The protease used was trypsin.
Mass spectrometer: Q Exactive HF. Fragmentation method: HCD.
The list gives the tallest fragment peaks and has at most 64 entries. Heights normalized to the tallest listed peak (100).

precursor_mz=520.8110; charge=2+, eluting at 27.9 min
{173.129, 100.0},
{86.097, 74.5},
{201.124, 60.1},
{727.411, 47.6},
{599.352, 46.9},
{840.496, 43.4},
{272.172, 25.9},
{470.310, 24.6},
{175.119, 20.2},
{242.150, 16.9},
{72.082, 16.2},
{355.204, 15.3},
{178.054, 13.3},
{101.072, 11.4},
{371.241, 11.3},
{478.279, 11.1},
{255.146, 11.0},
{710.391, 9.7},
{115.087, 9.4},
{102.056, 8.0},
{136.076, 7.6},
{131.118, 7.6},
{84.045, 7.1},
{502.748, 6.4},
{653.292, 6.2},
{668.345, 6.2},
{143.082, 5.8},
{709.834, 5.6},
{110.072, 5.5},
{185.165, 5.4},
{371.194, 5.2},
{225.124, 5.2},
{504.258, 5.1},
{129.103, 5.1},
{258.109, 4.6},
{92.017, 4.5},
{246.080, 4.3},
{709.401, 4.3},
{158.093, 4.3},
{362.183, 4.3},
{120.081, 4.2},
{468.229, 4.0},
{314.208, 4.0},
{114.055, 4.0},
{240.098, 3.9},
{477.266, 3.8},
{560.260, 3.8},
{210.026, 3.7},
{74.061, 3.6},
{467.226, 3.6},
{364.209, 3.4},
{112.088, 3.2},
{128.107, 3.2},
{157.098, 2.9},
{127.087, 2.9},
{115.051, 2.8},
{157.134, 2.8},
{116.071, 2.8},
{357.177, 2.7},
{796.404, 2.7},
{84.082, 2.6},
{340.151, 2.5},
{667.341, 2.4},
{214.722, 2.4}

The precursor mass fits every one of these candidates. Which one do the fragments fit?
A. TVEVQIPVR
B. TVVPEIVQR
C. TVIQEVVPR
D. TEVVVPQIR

C, i.e. TVIQEVVPR.

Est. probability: 99%
Labelled peaks: 175.119: y1; 272.172: y2; 371.241: y3; 470.310: y4; 599.352: y5; 727.411: y6; 364.209: y6²⁺; 840.496: y7; 201.124: b2; 314.208: b3; 158.093: y1-NH3; 255.146: y2-NH3; 709.401: y6-H2O; 710.391: y6-NH3; 355.204: y6-H2O²⁺; 74.061: a1; 173.129: a2; 240.098: QE-H2O internal; 242.150: IQ internal; 258.109: QE internal; 357.177: QEV internal; 371.194: IQE internal; 72.082: imm. V; 84.045: imm. E-H2O; 86.097: imm. L/I; 101.072: imm. Q; 102.056: imm. E; 112.088: imm. R-NH3